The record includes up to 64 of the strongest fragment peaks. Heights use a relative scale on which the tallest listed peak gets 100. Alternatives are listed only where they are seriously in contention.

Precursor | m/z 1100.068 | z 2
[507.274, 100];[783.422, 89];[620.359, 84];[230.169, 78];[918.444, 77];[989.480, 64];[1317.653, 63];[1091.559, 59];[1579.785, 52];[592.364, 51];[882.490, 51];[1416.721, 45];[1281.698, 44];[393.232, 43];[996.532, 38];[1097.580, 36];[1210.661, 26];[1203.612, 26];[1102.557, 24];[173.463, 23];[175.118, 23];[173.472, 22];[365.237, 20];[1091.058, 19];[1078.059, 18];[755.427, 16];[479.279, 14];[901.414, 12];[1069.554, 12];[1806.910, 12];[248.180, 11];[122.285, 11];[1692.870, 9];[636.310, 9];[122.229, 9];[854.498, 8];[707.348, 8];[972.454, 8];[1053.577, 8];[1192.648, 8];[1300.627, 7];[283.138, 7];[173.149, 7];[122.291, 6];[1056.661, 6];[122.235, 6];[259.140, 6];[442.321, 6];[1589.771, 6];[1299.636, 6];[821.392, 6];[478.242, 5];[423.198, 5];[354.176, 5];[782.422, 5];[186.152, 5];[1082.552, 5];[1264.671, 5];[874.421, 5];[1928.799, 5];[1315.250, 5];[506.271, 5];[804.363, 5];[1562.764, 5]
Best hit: (tmt)-YNIYVNTIAPNAGTAMTR, probability 99%
PTMs: a TMT 6/10/11-plex tag on the N-terminus
Molecular formula: C94[13C]4H156N25[15N]O29S
Backbone bonds with an ion: 14 of 17
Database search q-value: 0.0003
Source protein: Peroxisomal hydratase-dehydrogenase-epimerase (CTHT_0039010, G0S3V4)
Precursor neutral mass: 2198.121 Da
Order not fixed by the main ion series: G13-T14, A15-T17
Assignments: y1+ 175.118; y4+ 478.242; y6+ 636.310; y7+ 707.348; y8+ 821.392; y9+ 918.444; y10+ 989.480; y11+ 1102.557; y12+ 1203.612; y13+ 1317.653; y14+ 1416.721; y15+ 1579.785; y16+ 1692.870; y17+ 1806.910; b1+ 393.232; b2+ 507.274; b3+ 620.359; b4+ 783.422; b5+ 882.490; b6+ 996.532; b7+ 1097.580; b8+ 1210.661; b9+ 1281.698; y2-NH3+ 259.140; y8-NH3+ 804.363; y9-NH3+ 901.414; y10-NH3+ 972.454; y13-H2O+ 1299.636; y13-NH3+ 1300.627; y15-NH3+ 1562.764; b8-H2O+ 1192.648; b9-NH3+ 1264.671; a1+ 365.237; a2+ 479.279; a3+ 592.364; a4+ 755.427; a5+ 854.498; precursor-H2O++ 1091.058; precursor-NH3++ 1091.559; int(APN) 283.138; int(APNA) 354.176; cleaved tag 230.169

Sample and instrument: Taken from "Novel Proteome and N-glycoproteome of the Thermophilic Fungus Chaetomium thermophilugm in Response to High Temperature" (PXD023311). Source species: Thermochaetoides thermophila. Conditions of this sample: strain: CGMCC 3.17990; material: mycelium; medium: CCM medium; time: 3 days growth; temperature: 30, 50 and 55 °C mixed in one TMT set; fraction: 13. The proteins had been digested by trypsin. Peptides were fragmented with HCD and the spectra were recorded on Q Exactive Plus.